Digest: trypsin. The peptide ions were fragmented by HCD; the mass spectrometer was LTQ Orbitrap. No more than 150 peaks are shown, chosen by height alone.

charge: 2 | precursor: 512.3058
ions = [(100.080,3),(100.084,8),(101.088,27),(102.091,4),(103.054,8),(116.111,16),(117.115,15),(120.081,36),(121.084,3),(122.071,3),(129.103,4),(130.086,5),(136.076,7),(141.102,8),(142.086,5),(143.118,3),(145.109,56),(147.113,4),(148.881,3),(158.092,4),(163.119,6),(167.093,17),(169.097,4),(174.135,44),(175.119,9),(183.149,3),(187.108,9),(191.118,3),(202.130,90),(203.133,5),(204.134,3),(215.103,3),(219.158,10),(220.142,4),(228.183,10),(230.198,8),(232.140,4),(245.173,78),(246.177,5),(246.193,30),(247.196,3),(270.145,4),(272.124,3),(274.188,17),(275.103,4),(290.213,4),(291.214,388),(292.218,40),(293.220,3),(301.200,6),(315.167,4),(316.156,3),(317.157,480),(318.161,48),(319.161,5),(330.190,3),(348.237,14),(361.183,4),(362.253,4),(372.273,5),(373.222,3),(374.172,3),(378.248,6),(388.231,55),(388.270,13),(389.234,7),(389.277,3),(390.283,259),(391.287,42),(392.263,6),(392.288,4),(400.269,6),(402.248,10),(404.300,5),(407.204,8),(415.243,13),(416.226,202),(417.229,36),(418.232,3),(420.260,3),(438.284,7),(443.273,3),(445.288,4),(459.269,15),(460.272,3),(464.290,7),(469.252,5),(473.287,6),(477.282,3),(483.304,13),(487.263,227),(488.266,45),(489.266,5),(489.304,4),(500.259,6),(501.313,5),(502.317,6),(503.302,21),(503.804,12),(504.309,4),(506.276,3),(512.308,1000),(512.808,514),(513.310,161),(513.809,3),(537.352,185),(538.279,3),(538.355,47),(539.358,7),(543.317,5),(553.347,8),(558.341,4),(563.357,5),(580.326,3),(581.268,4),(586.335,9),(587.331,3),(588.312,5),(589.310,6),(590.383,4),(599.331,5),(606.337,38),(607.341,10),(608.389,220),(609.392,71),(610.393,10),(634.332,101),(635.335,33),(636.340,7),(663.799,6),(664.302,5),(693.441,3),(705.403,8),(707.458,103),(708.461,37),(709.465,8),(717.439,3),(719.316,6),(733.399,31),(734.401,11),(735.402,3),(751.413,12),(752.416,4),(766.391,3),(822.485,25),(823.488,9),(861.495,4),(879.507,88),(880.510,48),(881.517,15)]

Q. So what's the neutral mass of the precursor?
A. 1022.597 Da, where the mass equals 2 times (m/z − 1.00728).

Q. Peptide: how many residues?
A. The peptide has 7 residues.

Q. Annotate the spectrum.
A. 291.214: y1+ +K(itraq4) | 390.283: y2+ +V | 537.352: y3+ +F | 608.389: y4+ +A | 707.458: y5+ +V | 822.485: y6+ +D | 202.130: b1+ +(itraq4)-G | 317.157: b2+ +D | 416.226: b3+ +V | 487.263: b4+ +A | 634.332: b5+ +F | 733.399: b6+ +V | 274.188: y1-NH3+ | 372.273: y2-H2O+ | 469.252: b4-H2O+ | 174.135: a1+ | 388.231: a3+ | 459.269: a4+ | 606.337: a5+ | 705.403: a6+ | 503.302: precursor-H2O++ | 512.308: precursor++ | 187.108: DV-CO internal | 215.103: DV internal | 120.081: immonium F | 145.109: cleaved tag | 116.111: reporter ion | 117.115: reporter ion | 121.084: immonium F isotope | 203.133: b1+ isotope | 292.218: y1+ isotope | 293.220: y1+ 2nd isotope | 318.161: b2+ isotope | 389.234: a3+ isotope | 391.287: y2+ isotope | 392.288: y2+ 2nd isotope | 417.229: b3+ isotope | 418.232: b3+ 2nd isotope | 460.272: a4+ isotope | 488.266: b4+ isotope | 489.266: b4+ 2nd isotope | 503.804: precursor-H2O++ isotope | 504.309: precursor-H2O++ 2nd isotope | 512.808: precursor++ isotope | 513.310: precursor++ 2nd isotope | 513.809: precursor++ 3rd isotope | 538.355: y3+ isotope | 539.358: y3+ 2nd isotope | 607.341: a5+ isotope | 609.392: y4+ isotope | 610.393: y4+ 2nd isotope | 635.335: b5+ isotope | 636.340: b5+ 2nd isotope | 708.461: y5+ isotope | 709.465: y5+ 2nd isotope | 734.401: b6+ isotope | 735.402: b6+ 2nd isotope | 823.488: y6+ isotope

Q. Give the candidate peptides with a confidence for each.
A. (itraq4)-GDVAFVK(itraq4) (99%)